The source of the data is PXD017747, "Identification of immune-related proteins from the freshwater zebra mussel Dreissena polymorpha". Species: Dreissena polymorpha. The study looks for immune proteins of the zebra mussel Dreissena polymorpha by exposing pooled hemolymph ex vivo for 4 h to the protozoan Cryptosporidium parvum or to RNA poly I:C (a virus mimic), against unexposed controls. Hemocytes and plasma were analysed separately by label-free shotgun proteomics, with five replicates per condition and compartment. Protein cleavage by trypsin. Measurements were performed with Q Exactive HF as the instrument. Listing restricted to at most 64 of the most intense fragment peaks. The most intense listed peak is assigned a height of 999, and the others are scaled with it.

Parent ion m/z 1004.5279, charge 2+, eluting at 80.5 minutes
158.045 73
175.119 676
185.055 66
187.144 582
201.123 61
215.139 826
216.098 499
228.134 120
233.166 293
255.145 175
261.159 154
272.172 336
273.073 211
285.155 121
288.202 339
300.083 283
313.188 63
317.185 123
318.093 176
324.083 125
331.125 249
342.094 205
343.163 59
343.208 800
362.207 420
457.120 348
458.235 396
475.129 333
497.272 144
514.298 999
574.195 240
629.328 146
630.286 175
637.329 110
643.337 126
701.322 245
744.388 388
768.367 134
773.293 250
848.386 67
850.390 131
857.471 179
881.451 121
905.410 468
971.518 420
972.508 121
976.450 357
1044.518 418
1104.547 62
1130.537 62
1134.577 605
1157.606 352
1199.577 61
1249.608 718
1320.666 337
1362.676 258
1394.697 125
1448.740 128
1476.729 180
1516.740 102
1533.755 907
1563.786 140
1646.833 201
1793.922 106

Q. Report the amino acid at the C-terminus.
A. R (arginine).

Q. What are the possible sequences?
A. {"TLFIGNLDYNITEPELR": "very strong"}

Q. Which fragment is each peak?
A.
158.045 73 unknown
175.119 676 y1+
185.055 66 unknown
187.144 582 a2+
201.123 61 unknown
215.139 826 b2+
216.098 499 unknown
228.134 120 internal NL
233.166 293 internal LF-CO
255.145 175 unknown
261.159 154 internal LF
272.172 336 unknown
273.073 211 unknown
285.155 121 internal IGN
288.202 339 y2+
300.083 283 unknown
313.188 63 unknown
317.185 123 unknown
318.093 176 unknown
324.083 125 unknown
331.125 249 unknown
342.094 205 unknown
343.163 59 internal NLD
343.208 800 unknown
362.207 420 b3+
457.120 348 unknown
458.235 396 unknown
475.129 333 unknown
497.272 144 y4-NH3+
514.298 999 y4+
574.195 240 unknown
629.328 146 b6-NH3+
630.286 175 unknown
637.329 110 unknown
643.337 126 y5+
701.322 245 unknown
744.388 388 y6+
768.367 134 unknown
773.293 250 unknown
848.386 67 unknown
850.390 131 unknown
857.471 179 y7+
881.451 121 unknown
905.410 468 unknown
971.518 420 y8+
972.508 121 unknown
976.450 357 unknown
1044.518 418 unknown
1104.547 62 unknown
1130.537 62 unknown
1134.577 605 y9+
1157.606 352 unknown
1199.577 61 unknown
1249.608 718 y10+
1320.666 337 unknown
1362.676 258 y11+
1394.697 125 unknown
1448.740 128 unknown
1476.729 180 y12+
1516.740 102 y13-NH3+
1533.755 907 y13+
1563.786 140 unknown
1646.833 201 y14+
1793.922 106 y15+

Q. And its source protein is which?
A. RNA-binding protein 15 (DPMN_004839, A0A9D4MTE4), residues 267 to 283.